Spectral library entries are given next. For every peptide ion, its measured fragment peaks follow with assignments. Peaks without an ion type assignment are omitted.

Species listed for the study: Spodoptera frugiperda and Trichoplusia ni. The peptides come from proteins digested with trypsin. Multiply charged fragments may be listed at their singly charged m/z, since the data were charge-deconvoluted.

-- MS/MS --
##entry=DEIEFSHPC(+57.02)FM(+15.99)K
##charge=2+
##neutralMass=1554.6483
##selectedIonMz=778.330
110.072 ... 15 (immonium H), 120.081 ... 9 (immonium F), 129.102 ... 100 (y1-H2O), 130.087 ... 12 (y1-NH3), 147.113 ... 17 (y1)
217.082 ... 25 (a2), 230.149 ... 4 (y2-CH4SO), 245.077 ... 54 (b2), 294.148 ... 5 (y2), 340.151 ... 8 (b3-H2O)
358.162 ... 13 (b3), 487.207 ... 4 (b4), 537.251 ... 6 (y4-CH4SO), 634.301 ... 38 (y5-CH4SO), 698.300 ... 23 (y5)
922.389 ... 5 (y7), 1005.460 ... 11 (y8-CH4SO), 1134.501 ... 6 (y9-CH4SO), 1247.593 ... 4 (y10-CH4SO)
Confidence in the match: secure